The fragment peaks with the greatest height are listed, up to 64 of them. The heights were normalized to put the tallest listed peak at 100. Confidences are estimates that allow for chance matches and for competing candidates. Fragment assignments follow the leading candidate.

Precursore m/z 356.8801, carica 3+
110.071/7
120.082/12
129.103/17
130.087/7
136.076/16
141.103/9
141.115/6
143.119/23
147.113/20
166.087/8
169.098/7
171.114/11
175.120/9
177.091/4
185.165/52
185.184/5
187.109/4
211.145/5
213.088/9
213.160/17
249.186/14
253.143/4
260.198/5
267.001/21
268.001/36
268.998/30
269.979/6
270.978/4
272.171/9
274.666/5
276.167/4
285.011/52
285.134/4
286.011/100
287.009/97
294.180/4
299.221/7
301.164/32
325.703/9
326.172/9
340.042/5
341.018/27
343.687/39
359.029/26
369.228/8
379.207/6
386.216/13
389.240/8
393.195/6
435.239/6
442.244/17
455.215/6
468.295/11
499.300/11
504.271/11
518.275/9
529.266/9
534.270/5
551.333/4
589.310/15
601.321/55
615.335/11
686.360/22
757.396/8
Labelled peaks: 110.071 immonium H; 120.082 immonium F; 129.103 y1-H2O+; 130.087 y1-NH3+; 147.113 y1+; 185.165 a2+; 213.160 b2+; 294.180 y2+; 343.687 y6++; 379.207 y7++; 518.275 y4+; 589.310 y5+; 686.360 y6+; 757.396 y7+
Peptide call: VIVAPASHFK - 99%
Modifications: none
Elemental formula: C51H81N13O12
Calculated monoisotopic mass: 1067.6128 Da
Precursor mass error: +5.3 ppm
Taxon: Saccharomyces cerevisiae
Stretches of unproven order: V1-I2, S7-H8

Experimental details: The sample derives from Saccharomyces cerevisiae. Experimental condition: material: mitochondria; genotype: fmp40 deletion; method: Orbitrap Exploris 480, DDA positive mode. Protein digestion was performed with trypsin. Spectra were acquired by HCD fragmentation.